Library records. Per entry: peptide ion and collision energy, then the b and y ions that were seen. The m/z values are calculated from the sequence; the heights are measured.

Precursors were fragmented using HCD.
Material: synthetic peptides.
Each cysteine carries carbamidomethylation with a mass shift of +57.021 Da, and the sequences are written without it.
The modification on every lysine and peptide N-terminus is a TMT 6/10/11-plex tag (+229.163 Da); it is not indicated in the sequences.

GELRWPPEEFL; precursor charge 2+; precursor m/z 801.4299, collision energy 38
ion 662.35: 100 [b9++]
ion 731.36: 98 [y6]
ion 597.83: 60 [b8++]
ion 685.42: 38 [b4]
ion 416.23: 35 [b2]
ion 1186.63: 26 [y9]
ion 279.17: 24 [y2]
ion 735.88: 24 [b10++]
ion 484.78: 14 [b6++]
ion 529.32: 14 [b3]
ion 634.31: 12 [y5]
ion 871.50: 12 [b5]
ion 533.31: 11 [b7++]
ion 1073.54: 10 [y8]
ion 1323.69: 10 [b9]
ion 287.19: 9 [b1]
ion 436.25: 9 [b5++]
ion 1194.65: 8 [b8]
ion 132.10: 7 [y1]
ion 917.44: 6 [y7]
ion 1315.67: 4 [y10]

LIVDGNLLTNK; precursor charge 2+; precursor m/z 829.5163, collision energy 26
ion 670.43: 100 [b4]
ion 988.60: 73 [y7]
ion 456.34: 45 [b2]
ion 343.25: 42 [b1]
ion 555.41: 29 [b3]
ion 591.37: 27 [y3]
ion 1202.69: 25 [y9]
ion 1103.63: 21 [y8]
ion 1315.78: 18 [y10]
ion 376.28: 17 [y1]
ion 704.45: 17 [y4]
ion 490.32: 14 [y2]
ion 954.58: 13 [b7]
ion 1067.67: 13 [b8]
ion 841.50: 8 [b6]
ion 817.53: 7 [y5]
ion 727.46: 5 [b5]
ion 1168.71: 5 [b9]
ion 931.58: 4 [y6]
ion 1282.76: 4 [b10]
ion 658.39: 2 [y10++]

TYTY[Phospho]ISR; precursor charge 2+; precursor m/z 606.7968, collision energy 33
ion 175.12: 100 [y1]
ion 838.36: 29 [b4]
ion 1038.47: 29 [b6]
ion 882.38: 27 [y6]
ion 951.44: 27 [b5]
ion 331.22: 23 [b1]
ion 595.33: 15 [b3]
ion 262.15: 12 [y2]
ion 494.28: 12 [b2]

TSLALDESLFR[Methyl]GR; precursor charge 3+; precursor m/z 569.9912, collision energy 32
ion 439.75: 100 [y7++]
ion 830.48: 44 [b6]
ion 602.37: 38 [b4]
ion 375.22: 36 [y6++]
ion 531.33: 17 [b3]
ion 549.33: 15 [y4]
ion 715.46: 10 [b5]
ion 767.43: 9 [b12++]
ion 689.38: 8 [y12++]
ion 959.52: 8 [b7]
ion 232.14: 6 [y2]
ion 175.12: 5 [y1]
ion 418.25: 5 [b2]
ion 331.22: 4 [b1]
ion 497.26: 4 [y8++]
ion 553.80: 3 [y9++]
ion 589.32: 3 [y10++]
ion 738.92: 3 [b11++]
ion 1046.56: 3 [b8]
ion 275.17: 2 [y4++]
ion 331.71: 2 [y5++]
ion 645.86: 2 [y11++]
ion 749.44: 2 [y6]
ion 878.48: 2 [y7]

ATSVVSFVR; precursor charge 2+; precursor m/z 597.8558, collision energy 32
ion 175.12: 100 [y1]
ion 588.36: 80 [b4]
ion 774.46: 79 [b6]
ion 687.42: 64 [b5]
ion 894.50: 59 [y8]
ion 921.52: 44 [b7]
ion 301.21: 40 [b1]
ion 1020.59: 32 [b8]
ion 793.46: 26 [y7]
ion 489.29: 25 [b3]
ion 402.26: 16 [b2]
ion 607.36: 14 [y5]
ion 508.29: 10 [y4]
ion 706.42: 10 [y6]
ion 421.26: 5 [y3]
ion 274.19: 4 [y2]

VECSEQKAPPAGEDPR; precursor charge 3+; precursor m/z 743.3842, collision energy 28
ion 272.17: 100 [y2]
ion 978.99: 56 [b14++]
ion 744.40: 36 [b9++]
ion 695.87: 6 [b8++]
ion 660.36: 2 [b7++]
ion 175.12: 1 [y1]
ion 838.41: 1 [y8]

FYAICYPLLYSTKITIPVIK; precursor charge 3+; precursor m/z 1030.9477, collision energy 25
ion 685.48: 100 [y4]
ion 1203.68: 100 [b16++]
ion 1096.62: 46 [b14++]
ion 1184.21: 38 [y16++]
ion 376.28: 32 [y1]
ion 1047.52: 32 [b6]
ion 1276.27: 29 [y18++]
ion 1358.28: 28 [b19++]
ion 899.61: 26 [y6]
ion 1147.14: 26 [b15++]
ion 1040.07: 24 [b13++]
ion 724.42: 20 [b4]
ion 1104.19: 18 [y15++]
ion 1240.75: 18 [y17++]
ion 884.45: 17 [b5]
ion 540.30: 16 [b2]
ion 779.52: 16 [y10++]
ion 377.24: 15 [b1]
ion 1357.80: 15 [y19++]
ion 611.34: 14 [b3]
ion 1301.74: 13 [b18++]
ion 798.57: 12 [y5]
ion 861.05: 10 [y11++]